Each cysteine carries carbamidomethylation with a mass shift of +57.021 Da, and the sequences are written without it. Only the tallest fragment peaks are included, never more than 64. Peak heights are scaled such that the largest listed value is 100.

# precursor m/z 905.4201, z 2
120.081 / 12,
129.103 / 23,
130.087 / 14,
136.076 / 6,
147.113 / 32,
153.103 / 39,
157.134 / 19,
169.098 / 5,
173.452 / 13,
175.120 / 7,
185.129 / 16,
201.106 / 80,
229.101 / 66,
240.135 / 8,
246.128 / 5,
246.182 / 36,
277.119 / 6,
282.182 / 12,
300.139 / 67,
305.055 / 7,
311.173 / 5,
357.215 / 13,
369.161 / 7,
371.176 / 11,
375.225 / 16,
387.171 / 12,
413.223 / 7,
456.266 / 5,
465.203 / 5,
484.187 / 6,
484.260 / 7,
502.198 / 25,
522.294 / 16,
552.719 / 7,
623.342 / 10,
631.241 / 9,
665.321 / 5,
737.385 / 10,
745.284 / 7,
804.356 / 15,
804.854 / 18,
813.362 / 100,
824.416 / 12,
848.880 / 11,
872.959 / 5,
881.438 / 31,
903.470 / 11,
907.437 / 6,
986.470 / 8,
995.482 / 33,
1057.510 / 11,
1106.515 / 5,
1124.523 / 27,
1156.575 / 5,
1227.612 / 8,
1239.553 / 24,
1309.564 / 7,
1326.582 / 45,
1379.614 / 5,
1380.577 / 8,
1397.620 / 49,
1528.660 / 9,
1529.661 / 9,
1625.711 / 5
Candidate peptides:
#1 IAPMASDENGSNTFEVK | 99%
Mods: none; Monoisotopic mass: 1808.8251 Da; Precursor error: +0.3 ppm; Bond coverage: 16 of 16; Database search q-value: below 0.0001; Neutral mass: 1808.826 Da
Annotation:
120.08  Imm-F
129.10  y1-H2O
130.09  y1-NH3
147.11  y1
157.13  a2
169.10  int. AP
185.13  b2
201.11  int. PM-CO
229.10  int. PM
246.18  y2
277.12  int. FE
282.18  b3
300.14  int. APM
357.22  y3-H2O
371.18  int. APMA
375.23  y3
387.17  int. PMAS
413.22  b4
456.27  a5
484.26  b5
502.20  int. PMASD
522.29  y4
623.34  y5
631.24  int. PMASDE
737.39  y6
804.36  y15-H2O^2+
804.85  y15-NH3^2+
813.36  y15^2+
824.42  y7
848.88  y16^2+
881.44  y8
995.48  y9
1106.52  y10-H2O
1124.52  y10
1239.55  y11
1309.56  y12-NH3
1326.58  y12
1379.61  y13-H2O
1397.62  y13
1528.66  y14
1529.66  y14 13C
1625.71  y15

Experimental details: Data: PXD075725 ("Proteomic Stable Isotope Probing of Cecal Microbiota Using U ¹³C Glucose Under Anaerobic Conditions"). Recorded for this sample: organism: mouse cecal microbiota; treatment: 100% U-13C glucose labelling; medium: deoxygenated M9 medium with 0.3 g/L sodium thioglycolate; setting: anaerobic incubation. The enzyme used for digestion was trypsin. MS2 spectra: HCD, acquired on Orbitrap Fusion Lumos.